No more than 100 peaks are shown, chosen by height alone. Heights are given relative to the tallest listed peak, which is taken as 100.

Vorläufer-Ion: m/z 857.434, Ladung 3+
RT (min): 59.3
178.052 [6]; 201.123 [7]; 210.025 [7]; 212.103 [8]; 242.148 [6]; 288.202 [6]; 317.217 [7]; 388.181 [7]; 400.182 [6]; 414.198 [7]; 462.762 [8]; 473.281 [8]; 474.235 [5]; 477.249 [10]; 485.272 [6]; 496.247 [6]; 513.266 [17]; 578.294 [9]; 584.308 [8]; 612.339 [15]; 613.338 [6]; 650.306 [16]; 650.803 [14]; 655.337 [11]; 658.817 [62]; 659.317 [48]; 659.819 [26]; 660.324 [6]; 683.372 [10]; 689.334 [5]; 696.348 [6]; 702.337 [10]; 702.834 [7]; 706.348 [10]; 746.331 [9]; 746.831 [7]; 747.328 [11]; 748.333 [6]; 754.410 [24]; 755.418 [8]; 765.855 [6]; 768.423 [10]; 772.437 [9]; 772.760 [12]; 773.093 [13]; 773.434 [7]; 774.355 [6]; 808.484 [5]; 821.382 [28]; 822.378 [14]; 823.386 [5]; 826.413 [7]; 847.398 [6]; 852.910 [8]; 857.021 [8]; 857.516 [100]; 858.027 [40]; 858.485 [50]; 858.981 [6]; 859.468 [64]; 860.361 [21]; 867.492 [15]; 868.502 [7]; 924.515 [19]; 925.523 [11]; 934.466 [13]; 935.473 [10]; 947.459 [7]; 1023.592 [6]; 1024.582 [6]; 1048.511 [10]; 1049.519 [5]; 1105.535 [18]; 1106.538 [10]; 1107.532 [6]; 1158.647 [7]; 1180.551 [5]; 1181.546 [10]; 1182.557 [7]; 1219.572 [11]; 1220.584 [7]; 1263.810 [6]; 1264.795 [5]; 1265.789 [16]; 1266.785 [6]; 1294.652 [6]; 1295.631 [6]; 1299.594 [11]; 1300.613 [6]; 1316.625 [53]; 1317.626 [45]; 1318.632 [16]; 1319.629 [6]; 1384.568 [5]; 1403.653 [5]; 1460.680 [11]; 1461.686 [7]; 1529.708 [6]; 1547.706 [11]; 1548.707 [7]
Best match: VGDQLVAAIGVSGSPNGNLDQTC[Carbamidomethyl]GLK (prob. 99%)
Chemical formula: C107H180N32O39S
Intensity explained: 55%
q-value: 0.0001
Measured neutral mass: 2569.280 Da
Residues the ladder does not order: V1-Q4, G24-K26
Fragment ions: y3 317.217, y4 477.249, y5 578.294, y6 706.348, y7 821.382, y8 934.466, y9 1048.511, y10 1105.535, y11 1219.572, y12 1316.625, y12++ 658.817, y13 1403.653, y13++ 702.337, y14 1460.680, y15 1547.706, y15++ 774.355, b4 400.182, b5 513.266, b6 612.339, b7 683.372, b8 754.410, b9 867.492, b10 924.515, b11 1023.592, y6-NH3 689.334, y12-NH3 1299.594, y12-NH3++ 650.306, y15-H2O 1529.708, a5 485.272, int. PN 212.103, int. QL 242.148, int. GDQL 414.198, b6 13C 613.338, y12-NH3++ 13C 650.803, y12++ 13C 659.317, y12++ 13C2 659.819, y12++ 13C3 660.324, y13++ 13C 702.834, b8 13C 755.418, y7 13C 822.378, y7 13C2 823.386, b9 13C 868.502, b10 13C 925.523, y8 13C 935.473, y9 13C 1049.519, y10 13C 1106.538, y10 13C2 1107.532, y11 13C 1220.584, y12 13C 1317.626, y12 13C2 1318.632, y12 13C3 1319.629, y14 13C 1461.686, y15 13C 1548.707

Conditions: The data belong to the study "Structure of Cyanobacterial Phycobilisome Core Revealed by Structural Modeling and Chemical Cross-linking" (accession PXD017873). Origin (species): Synechocystis sp. PCC 6803 substr. GT-S. The sample: treatment: BS3 chemical cross-linking. The digest was prepared with trypsin. Source instrument: Q Exactive HF.